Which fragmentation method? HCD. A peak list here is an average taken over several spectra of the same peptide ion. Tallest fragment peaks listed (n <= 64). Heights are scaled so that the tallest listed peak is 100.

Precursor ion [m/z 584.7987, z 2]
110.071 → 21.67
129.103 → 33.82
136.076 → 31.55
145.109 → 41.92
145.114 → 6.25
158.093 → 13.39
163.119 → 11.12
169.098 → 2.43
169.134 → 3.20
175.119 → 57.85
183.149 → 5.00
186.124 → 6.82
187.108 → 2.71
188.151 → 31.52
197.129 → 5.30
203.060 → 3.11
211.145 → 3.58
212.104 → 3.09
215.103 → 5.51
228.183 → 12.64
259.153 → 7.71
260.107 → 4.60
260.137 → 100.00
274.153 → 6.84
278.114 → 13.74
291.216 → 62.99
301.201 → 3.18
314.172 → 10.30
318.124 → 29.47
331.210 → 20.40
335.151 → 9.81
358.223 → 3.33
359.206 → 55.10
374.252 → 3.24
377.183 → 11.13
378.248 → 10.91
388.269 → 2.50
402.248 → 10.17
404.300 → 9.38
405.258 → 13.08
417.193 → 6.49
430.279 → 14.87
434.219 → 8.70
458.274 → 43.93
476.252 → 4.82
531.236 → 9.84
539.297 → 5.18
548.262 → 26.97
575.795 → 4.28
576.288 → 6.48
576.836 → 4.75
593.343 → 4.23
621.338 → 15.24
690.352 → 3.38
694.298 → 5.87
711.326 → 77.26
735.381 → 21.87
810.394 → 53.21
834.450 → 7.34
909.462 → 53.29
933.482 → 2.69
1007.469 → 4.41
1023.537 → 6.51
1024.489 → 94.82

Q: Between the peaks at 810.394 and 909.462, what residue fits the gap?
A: That is a gap of 99.068, so it matches valine (V) (residue mass 99.068).

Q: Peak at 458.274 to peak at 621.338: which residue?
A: The distance between the peaks is 163.064, which fits the residue mass of tyrosine (Y), 163.063.

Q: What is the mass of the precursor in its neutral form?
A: 1167.583 Da, where the mass equals 2 times (m/z − 1.00728).

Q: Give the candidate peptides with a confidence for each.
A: [+144.1021]-DVVYNVC[+57.0215]R
P(correct): 99%

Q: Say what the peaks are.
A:
mz,ion
175.119,y1+
335.151,y2+
434.219,y3+
548.262,y4+
711.326,y5+
810.394,y6+
909.462,y7+
260.137,b1+
359.206,b2+
458.274,b3+
621.338,b4+
735.381,b5+
834.450,b6+
158.093,y1-NH3+
318.124,y2-NH3+
417.193,y3-NH3+
531.236,y4-NH3+
694.298,y5-NH3+
331.210,a2+
430.279,a3+
593.343,a4+
575.795,precursor-H2O++
576.288,precursor-NH3++
260.107,int. VC[+57.0215]
278.114,int. YN
377.183,int. VYN
476.252,int. VVYN
136.076,imm Y
145.109,cleaved tag

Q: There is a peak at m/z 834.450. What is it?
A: m/z 834.450 represents b6+, namely the first 6 residues (DVVYNV), charge 1+.

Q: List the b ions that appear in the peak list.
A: b1, b2, b3, b4, b5 and b6.

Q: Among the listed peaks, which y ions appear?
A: y1, y2, y3, y4, y5, y6 and y7.